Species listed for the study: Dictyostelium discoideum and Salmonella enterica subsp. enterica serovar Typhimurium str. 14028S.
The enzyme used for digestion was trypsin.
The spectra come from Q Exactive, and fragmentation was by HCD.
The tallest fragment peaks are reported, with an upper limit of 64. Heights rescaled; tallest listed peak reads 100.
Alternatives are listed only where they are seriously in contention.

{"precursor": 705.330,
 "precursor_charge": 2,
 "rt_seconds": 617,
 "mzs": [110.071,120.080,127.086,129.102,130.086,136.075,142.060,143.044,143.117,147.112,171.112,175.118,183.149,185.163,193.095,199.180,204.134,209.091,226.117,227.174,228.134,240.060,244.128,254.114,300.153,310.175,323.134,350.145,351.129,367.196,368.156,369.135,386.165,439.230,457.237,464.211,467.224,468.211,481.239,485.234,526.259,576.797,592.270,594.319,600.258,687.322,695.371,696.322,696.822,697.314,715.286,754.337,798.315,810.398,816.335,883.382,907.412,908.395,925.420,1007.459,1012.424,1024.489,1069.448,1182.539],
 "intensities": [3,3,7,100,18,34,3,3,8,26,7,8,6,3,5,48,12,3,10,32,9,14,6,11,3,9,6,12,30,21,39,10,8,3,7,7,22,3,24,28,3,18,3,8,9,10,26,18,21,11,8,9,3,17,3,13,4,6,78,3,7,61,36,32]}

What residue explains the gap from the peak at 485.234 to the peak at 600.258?
The difference is 115.024, which corresponds to aspartate (D), residue mass 115.027.

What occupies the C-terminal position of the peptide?
The residue is lysine (K).

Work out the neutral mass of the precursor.
By the relation M = (m/z − 1.00728) × 2, M is 1408.645 Da.

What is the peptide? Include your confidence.
[+27.9949]-NDKVDDTLNGYK, high

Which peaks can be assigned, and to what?
m/z 129.102: y1-H2O
m/z 130.086: y1-NH3
m/z 136.075: imm Y
m/z 143.044: b1
m/z 147.112: y1
m/z 228.134: int(LN)
m/z 240.060: b2-H2O
m/z 244.128: int(DK)
m/z 310.175: y2
m/z 367.196: y3
m/z 368.156: b3-H2O
m/z 369.135: b3-NH3
m/z 386.165: b3
m/z 457.237: a4
m/z 464.211: y4-NH3
m/z 467.224: b4-H2O
m/z 468.211: b4-NH3
m/z 481.239: y4
m/z 485.234: b4
m/z 576.797: y10++
m/z 594.319: y5
m/z 600.258: b5
m/z 695.371: y6
m/z 696.322: prec-H2O++
m/z 696.822: prec-NH3++
m/z 715.286: b6
m/z 798.315: b7-H2O
m/z 810.398: y7
m/z 816.335: b7
m/z 907.412: y8-H2O
m/z 908.395: y8-NH3
m/z 925.420: y8
m/z 1007.459: y9-NH3
m/z 1024.489: y9

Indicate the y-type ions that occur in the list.
y1, y2, y3, y4, y5, y6, y7, y8, y9 and y10.

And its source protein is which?
Probable cycloartenol-C-24-methyltransferase 1 (smt1, Q54I98, Dictyostelium discoideum), residues 29 to 40.

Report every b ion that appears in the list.
b1, b3, b4, b5, b6 and b7.